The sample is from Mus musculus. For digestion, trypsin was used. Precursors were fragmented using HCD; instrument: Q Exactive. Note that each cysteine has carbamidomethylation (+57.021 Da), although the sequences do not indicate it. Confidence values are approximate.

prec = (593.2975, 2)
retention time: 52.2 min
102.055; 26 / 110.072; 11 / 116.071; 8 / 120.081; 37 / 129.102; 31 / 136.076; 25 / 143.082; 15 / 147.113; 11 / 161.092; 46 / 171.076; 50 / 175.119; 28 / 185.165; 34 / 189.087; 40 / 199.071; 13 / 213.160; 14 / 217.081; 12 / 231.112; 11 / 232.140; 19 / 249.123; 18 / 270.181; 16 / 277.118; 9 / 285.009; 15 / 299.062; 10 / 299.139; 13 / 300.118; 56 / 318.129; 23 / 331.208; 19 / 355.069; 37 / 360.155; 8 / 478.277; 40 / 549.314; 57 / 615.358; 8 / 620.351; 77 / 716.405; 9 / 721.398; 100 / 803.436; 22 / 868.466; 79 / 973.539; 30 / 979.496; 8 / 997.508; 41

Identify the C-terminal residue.
Arginine, written R.

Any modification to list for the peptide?
Nope.

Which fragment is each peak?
[(175.119, "y1"), (232.140, "y2"), (331.208, "y3"), (478.277, "y4"), (549.314, "y5"), (620.351, "y6"), (721.398, "y7"), (868.466, "y8"), (997.508, "y9"), (189.087, "b2"), (318.129, "b3"), (979.496, "y9-H2O"), (171.076, "b2-H2O"), (300.118, "b3-H2O"), (161.092, "a2"), (143.082, "int AA"), (199.071, "int SE-H2O"), (217.081, "int SE"), (231.112, "int FT-H2O"), (249.123, "int FT"), (277.118, "int EF"), (102.055, "immonium E"), (120.081, "immonium F")]

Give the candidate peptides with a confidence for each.
1. TSEFTAAFVGR: 99%

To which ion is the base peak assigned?
m/z 721.398 is identified as y7, representing the last 7 residues (TAAFVGR), charge 1+.

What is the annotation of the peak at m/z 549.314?
m/z 549.314: y5, the last 5 residues (AFVGR), charge 1+.

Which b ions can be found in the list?
b2 and b3.

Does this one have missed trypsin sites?
No site was missed.